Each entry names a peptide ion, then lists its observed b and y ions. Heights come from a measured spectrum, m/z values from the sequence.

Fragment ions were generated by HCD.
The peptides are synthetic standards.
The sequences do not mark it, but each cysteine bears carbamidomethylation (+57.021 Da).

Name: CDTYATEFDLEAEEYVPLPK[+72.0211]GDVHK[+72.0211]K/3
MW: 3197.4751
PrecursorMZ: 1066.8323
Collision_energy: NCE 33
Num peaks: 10
147.113 7 y1
347.229 8 y2
484.288 19 y3
526.790 30 y8^2
583.356 12 y4
755.405 12 y6
1052.573 71 y8
1262.710 100 y10
1294.642 15 y21^2
1361.779 19 y11

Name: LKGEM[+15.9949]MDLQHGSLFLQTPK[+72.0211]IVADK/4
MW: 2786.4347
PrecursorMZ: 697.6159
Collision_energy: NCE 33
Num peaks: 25
147.113 18 y1
242.186 11 b2
262.140 11 y2
333.177 13 y3
421.753 47 y7^2
428.250 2 b4
432.245 20 y4
472.277 8 y8^2
545.329 16 y5
600.281 4 b10^2
628.792 6 b11^2
672.308 24 b12^2
728.850 38 b13^2
745.445 14 y6
802.384 73 b14^2
821.353 5 b7
842.498 100 y7
858.926 24 b15^2
922.955 11 b16^2
943.546 25 y8
973.479 3 b17^2
1062.496 6 b9
1071.604 4 y9
1199.555 3 b10
1603.761 2 b14

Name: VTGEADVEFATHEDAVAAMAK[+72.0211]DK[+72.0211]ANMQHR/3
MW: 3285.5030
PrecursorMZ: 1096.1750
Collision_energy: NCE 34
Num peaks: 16
175.119 88 y1
201.123 59 b2
286.142 39 y4^2
312.178 31 y2
387.187 22 b4
458.225 17 b5
571.277 33 y4
685.320 38 y5
756.357 66 y6
956.473 98 y7
1071.500 100 y8
1271.616 65 y9
1342.653 97 y10
1473.694 36 y11
1544.731 65 y12
1615.768 57 y13

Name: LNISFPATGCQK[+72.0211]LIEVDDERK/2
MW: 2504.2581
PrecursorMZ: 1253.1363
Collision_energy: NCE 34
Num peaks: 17
147.113 5 y1
228.134 100 b2
303.214 14 y2
341.218 18 b3
428.250 12 b4
432.257 55 y3
547.283 31 y4
575.319 4 b5
662.310 17 y5
761.379 22 y6
890.421 43 y7
1003.505 32 y8
1061.508 17 b10
1116.589 26 y9
1316.706 18 y10
1444.764 8 y11
1661.816 7 y13

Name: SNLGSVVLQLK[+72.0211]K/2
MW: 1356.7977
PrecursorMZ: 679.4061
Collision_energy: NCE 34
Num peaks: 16
147.113 11 y1
202.082 100 b2
315.166 9 b3
347.229 30 y2
372.188 4 b4
459.220 3 b5
460.313 24 y3
558.288 2 b6
588.372 18 y4
657.357 1 b7
701.456 36 y5
800.524 41 y6
899.592 18 y7
986.624 18 y8
1043.646 53 y9
1156.730 12 y10

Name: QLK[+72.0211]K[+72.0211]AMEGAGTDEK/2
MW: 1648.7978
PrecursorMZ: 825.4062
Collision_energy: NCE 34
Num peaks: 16
147.113 18 y1
242.150 16 b2
276.155 34 y2
391.182 18 y3
442.266 46 b3
492.230 13 y4
549.251 35 y5
620.289 18 y6
677.310 62 y7
704.835 12 y12^2
761.377 9 y13^2
806.353 33 y8
937.393 50 y9
1008.430 100 y10
1208.546 49 y11
1408.662 25 y12

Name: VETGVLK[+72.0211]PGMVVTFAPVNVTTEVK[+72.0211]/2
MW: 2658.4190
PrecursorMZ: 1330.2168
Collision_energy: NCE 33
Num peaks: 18
219.134 3 y1
229.118 21 b2
330.166 11 b3
387.187 40 b4
486.256 34 b5
548.293 13 y4
599.340 19 b6
649.340 30 y5
748.409 8 y6
799.456 16 b7
862.452 20 y7
1058.573 100 y9
1129.610 41 y10
1276.678 15 y11
1377.726 27 y12
1476.794 17 y13
1575.863 8 y14
1860.978 32 y17

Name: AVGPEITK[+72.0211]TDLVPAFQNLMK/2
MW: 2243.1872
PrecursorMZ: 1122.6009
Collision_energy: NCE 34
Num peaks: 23
147.113 7 y1
171.113 2 b2
228.134 5 b3
278.153 4 y2
325.187 2 b4
454.230 8 b5
505.280 9 y4
567.314 7 b6
633.339 7 y5
668.361 3 b7
780.407 9 y6
851.444 4 y7
868.477 3 b8
948.497 100 y8
1047.566 13 y9
1084.552 5 b10
1160.650 8 y10
1197.636 3 b11
1275.677 13 y11
1376.724 18 y12
1576.840 10 y13
1677.888 8 y14
1790.972 3 y15

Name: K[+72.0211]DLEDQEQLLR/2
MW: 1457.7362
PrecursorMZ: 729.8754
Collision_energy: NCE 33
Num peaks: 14
175.119 57 y1
288.203 11 y2
316.150 48 b2
401.287 8 y3
429.234 23 b3
529.346 15 y4
558.277 5 b4
572.304 4 y9^2
658.388 13 y5
786.447 100 y6
901.474 61 y7
1030.516 39 y8
1143.600 45 y9
1258.627 29 y10